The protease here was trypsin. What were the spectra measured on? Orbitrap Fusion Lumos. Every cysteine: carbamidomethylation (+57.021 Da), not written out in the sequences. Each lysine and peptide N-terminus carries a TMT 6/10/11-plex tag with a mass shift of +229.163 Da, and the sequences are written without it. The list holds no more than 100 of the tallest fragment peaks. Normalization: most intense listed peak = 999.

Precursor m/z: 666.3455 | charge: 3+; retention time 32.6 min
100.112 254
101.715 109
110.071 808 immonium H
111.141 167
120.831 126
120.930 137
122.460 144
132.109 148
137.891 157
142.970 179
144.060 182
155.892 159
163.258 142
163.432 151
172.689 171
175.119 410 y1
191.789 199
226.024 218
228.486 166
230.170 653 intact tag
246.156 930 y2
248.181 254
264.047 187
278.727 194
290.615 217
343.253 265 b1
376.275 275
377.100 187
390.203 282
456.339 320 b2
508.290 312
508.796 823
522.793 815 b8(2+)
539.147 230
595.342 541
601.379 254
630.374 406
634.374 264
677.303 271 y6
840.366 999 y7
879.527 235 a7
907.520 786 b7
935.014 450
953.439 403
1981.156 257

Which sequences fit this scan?
LIHEGGAHIYVCGDAR
Probability: 99%